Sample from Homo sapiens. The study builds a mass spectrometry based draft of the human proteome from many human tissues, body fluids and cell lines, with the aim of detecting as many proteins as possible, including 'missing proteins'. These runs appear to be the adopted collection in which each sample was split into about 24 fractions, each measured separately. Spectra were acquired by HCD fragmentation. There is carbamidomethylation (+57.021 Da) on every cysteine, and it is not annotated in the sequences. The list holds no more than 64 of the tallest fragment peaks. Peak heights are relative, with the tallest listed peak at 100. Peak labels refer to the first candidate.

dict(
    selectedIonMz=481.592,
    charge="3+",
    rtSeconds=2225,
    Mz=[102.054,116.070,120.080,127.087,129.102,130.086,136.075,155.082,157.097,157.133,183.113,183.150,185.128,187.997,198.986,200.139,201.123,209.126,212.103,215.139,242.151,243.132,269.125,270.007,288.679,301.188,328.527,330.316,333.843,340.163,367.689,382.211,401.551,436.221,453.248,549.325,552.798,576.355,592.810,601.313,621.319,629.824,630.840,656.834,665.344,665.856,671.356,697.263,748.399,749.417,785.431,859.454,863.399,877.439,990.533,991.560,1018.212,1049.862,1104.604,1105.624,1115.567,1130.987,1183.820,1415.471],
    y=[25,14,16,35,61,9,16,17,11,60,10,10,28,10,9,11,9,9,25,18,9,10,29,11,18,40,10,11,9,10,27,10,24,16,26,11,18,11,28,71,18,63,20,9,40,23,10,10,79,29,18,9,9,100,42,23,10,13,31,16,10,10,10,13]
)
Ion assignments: 877.439 = y8, 748.399 = y7, 601.313 = y11^2+, 629.824 = y12^2+, 129.102 = y1-18, 157.133 = a2, 990.533 = y9, 665.344 = y13^2+, 301.188 = y3, 127.087 = int GP-28, 269.125 = int GPN, 185.128 = b2, 592.810 = y11-17^2+, 453.248 = b5, 102.054 = immonium E, 212.103 = int PN, 288.679 = y5^2+, 215.139 = int LE-28, 552.798 = y10^2+, 621.319 = y12-17^2+, 155.082 = int GP, 436.221 = b5-17, 120.080 = immonium F, 576.355 = y5, 382.211 = int GPNL, 340.163 = int AGPN, 243.132 = int LE, 656.834 = y13-17^2+, 242.151 = b3, 130.086 = y1-17
Top hit: IAGPNLEGDFKGPK (confidence 99%)
PTMs: none; Elemental formula: C65H103N17O20; Protein: Neuroblast differentiation-associated protein AHNAK (AHNAK, Q09666); Residues: 3435-3448; Organism: Homo sapiens; Residues whose order the peaks leave open: G8-D9, F10-K11, G12-K14